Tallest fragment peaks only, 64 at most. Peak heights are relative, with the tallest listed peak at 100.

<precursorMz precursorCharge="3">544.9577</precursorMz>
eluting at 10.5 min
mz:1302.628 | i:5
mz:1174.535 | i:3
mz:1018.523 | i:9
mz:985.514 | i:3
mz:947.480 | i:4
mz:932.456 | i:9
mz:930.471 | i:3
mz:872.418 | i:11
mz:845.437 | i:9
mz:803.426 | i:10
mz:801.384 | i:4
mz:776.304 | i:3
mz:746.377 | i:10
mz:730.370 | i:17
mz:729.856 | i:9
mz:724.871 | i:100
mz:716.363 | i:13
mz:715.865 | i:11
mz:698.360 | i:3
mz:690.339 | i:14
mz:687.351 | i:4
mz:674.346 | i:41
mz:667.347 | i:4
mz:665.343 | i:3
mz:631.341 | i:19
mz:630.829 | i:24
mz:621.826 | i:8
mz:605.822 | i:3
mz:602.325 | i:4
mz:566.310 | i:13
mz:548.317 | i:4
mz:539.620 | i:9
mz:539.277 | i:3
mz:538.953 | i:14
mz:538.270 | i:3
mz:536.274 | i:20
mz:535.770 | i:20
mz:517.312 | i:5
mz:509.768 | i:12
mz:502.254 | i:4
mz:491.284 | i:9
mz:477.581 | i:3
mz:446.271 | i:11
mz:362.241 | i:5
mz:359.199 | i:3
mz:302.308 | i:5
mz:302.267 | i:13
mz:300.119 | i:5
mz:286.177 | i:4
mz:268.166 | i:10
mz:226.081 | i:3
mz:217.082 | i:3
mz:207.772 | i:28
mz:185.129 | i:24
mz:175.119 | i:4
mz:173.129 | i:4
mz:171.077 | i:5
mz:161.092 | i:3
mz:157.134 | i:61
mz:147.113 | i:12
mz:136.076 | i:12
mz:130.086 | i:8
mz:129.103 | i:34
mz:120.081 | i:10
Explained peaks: y13++ 724.87; a2 157.13; y12++ 674.35; y1-H2O 129.10; b2 185.13; y11++ 630.83; parent-H2O+++ 538.95; y10++ 566.31; y13-NH3++ 716.36; y1 147.11; y9++ 509.77; y13-H2O++ 715.87; b3-H2O 268.17; y9 1018.52; y4 491.28; y1-NH3 130.09; y11-H2O++ 621.83; y3 362.24; b3 286.18; y8 947.48; b5 502.25; internal-SE 217.08; y8-NH3 930.47; y12-H2O++ 665.34; parent-NH3+++ 539.28
Match: ALTSELANARDESKK
Confidence in the match: 99%
Runners-up: none close
PTMs: none | Elemental formula: C67H117N21O26 | Calculated monoisotopic mass: 1631.8479 Da | Mass error: +2.1 ppm | Matched intensity: 58% | Protein: Moesin (MSN, P26038) | Residues: 524-538 | Species: Homo sapiens | Residues the ladder does not order: A1-L2, N8-D11, S13-K14

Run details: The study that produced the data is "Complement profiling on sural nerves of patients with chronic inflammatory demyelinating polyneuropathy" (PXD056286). The sample originates from Homo sapiens. Sample details: material: sural nerve. Peptides were generated by digestion with trypsin. Instrument used: Q Exactive HF. Fragmentation used: HCD.